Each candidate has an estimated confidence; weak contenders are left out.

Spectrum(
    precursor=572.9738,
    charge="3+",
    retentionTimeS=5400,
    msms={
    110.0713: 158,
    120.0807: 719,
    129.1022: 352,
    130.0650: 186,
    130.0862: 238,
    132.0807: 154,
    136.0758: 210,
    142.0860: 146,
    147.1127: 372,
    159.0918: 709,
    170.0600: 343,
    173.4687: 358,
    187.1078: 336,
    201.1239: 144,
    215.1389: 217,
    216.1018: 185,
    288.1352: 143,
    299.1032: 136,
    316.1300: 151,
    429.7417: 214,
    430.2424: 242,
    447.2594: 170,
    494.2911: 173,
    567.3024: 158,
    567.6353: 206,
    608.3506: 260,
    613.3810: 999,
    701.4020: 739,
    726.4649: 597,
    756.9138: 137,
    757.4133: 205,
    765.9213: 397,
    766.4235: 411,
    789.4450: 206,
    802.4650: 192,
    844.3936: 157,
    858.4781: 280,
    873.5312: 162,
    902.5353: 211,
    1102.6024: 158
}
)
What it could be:
  WEK[Carboxymethyl]LDNFINRPVK | 75%
Fragment assignments: 613.3810 -> y5, 701.4020 -> y11^2, 120.0807 -> imm. F, 159.0918 -> imm. W, 726.4649 -> y6, 766.4235 -> y12^2+i, 765.9213 -> y12^2, 147.1127 -> y1, 129.1022 -> y1-H2O, 608.3506 -> y10^2, 130.0862 -> y1-NH3, 567.6353 -> parent-NH3^3+i, 757.4133 -> y12-NH3^2, 494.2911 -> y8^2, 873.5312 -> y7, 1102.6024 -> y9, 567.3024 -> parent-NH3^3, 844.3936 -> b6, 316.1300 -> b2, 288.1352 -> a2, 756.9138 -> y12-H2O^2

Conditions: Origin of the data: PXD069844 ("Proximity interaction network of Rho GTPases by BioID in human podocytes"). Taxon: Homo sapiens. The sample: material: immortalized podocytes, streptavidin pulldown; treatment: BioID bait Rac1; genotype: nucleotide-free mutant. Digest: trypsin. The instrument in this experiment was Orbitrap Fusion.